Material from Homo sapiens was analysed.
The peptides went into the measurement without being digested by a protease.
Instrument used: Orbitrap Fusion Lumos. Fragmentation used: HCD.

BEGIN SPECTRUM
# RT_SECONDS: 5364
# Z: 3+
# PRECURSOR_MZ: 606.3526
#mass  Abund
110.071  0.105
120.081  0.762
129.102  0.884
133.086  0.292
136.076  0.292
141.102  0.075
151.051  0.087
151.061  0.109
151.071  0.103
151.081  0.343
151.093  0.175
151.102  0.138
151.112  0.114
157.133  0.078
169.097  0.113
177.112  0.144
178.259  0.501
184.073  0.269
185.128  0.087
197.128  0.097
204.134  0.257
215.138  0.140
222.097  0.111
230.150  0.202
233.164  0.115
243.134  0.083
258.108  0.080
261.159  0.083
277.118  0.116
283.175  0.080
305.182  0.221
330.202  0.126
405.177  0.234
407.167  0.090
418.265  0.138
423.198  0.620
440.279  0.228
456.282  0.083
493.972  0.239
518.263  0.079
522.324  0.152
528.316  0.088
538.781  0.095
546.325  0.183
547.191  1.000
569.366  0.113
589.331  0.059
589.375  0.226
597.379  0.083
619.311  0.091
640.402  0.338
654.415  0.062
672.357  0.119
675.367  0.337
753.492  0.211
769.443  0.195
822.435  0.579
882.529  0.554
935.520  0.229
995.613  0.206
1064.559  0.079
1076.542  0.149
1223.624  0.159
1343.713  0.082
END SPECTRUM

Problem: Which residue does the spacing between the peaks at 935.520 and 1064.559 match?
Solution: The residue mass of glutamate (E) is 129.043, which matches the gap of 129.039.

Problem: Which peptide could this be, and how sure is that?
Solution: LDKVLALELFEQITKG
Match confidence: confident

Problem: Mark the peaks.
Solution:
* 120.081 = immonium F
* 822.435 = y7+
* 882.529 = b8+
* 640.402 = b6+
* 675.367 = y6+
* 204.134 = y2+
* 405.177 = int(FEQ)
* 935.520 = y8+
* 305.182 = y3+
* 753.492 = b7+
* 995.613 = b9+
* 546.325 = y5+
* 418.265 = y4+
* 569.366 = b5+
* 528.316 = y5-H2O+
* 456.282 = b4+
* 1064.559 = y9+
* 518.263 = int(LFEQ)
* 589.331 = y10++